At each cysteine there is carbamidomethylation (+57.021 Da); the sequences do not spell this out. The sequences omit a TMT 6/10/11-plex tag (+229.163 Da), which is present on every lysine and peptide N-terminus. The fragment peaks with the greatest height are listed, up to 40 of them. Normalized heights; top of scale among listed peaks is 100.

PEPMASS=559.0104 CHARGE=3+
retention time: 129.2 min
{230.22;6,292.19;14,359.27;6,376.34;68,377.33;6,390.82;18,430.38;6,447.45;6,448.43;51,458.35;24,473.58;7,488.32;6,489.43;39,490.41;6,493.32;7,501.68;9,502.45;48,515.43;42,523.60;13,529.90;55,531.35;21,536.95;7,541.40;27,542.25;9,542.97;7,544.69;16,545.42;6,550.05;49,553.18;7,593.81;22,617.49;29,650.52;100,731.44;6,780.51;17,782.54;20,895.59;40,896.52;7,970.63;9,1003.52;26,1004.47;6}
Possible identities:
- LPDINIYQLK [99%]
PTMs: only the fixed ones
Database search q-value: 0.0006
Protein: Histone-lysine N-methyltransferase SMYD3 (SMYD3, Q9H7B4)
Protein positions: 320-329
Organism: Homo sapiens
Neutral mass: 1674.009 Da
Stretches of unproven order: L1-N5
Fragment matches:
mz,ion
650.52,b9(2+)
376.34,y1
529.90,b7(2+)
448.43,b6(2+)
895.59,b6
489.43,y2
617.49,y3
593.81,b8(2+)
782.54,b5
390.82,y4(2+)
780.51,y4
553.18,precursor-H2O(3+)
896.52,b6 isotope
377.33,y1 isotope
359.27,y1-NH3
447.45,y5(2+)
490.41,y2 isotope

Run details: The material is from Homo sapiens. Protease used: trypsin. The mass spectrometer used was Orbitrap Fusion Lumos, with CID as the fragmentation method. Low-resolution MS/MS; allow 0.5 m/z on fragment masses.